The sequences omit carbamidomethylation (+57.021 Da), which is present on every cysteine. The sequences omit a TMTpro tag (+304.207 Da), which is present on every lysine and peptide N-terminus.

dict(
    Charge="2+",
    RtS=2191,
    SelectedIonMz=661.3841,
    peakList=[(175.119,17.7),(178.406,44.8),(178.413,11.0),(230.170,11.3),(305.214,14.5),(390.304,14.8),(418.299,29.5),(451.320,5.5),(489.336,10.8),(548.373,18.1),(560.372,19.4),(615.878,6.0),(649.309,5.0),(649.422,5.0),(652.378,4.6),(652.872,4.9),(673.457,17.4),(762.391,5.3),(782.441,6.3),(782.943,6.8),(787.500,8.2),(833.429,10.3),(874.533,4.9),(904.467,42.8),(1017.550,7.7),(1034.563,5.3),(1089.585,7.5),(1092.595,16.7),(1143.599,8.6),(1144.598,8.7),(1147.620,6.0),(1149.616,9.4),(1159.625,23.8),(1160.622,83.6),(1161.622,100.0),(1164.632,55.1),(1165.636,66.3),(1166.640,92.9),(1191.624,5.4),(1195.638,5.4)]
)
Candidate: IAALNSCLR
Confidence in the match: 99%
Not ruled out: nothing close
PTMs: only the fixed ones
Share of listed intensity explained: 26%
Protein match: Talin-1 (TLN1, Q9Y490)
Organism: Homo sapiens
Observed mass: 1320.754 Da
Interpreted peaks: y(1) (175.119); cleaved tag (305.214); a(1) (390.304); b(1) (418.299); b(2) (489.336); b(3) (560.372); y(5) (649.309); p-H2O++ (652.378); p-NH3++ (652.872); b(4) (673.457); y(6) (762.391); b(5) (787.500); y(7) (833.429); b(6) (874.533); y(8) (904.467); b(7) (1034.563)

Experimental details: organism=Homo sapiens. Sample details: strain: HCT116; material: cell lysate; extract: soluble fraction after 48-58 °C heat gradient; multiplexed treatments: water control, O-acetyl-ADP-ribose, ADP-ribose, nicotinamide, NAD, AMP (1 mM each). Digestion protease: trypsin. Acquisition: HCD on Orbitrap Fusion Lumos.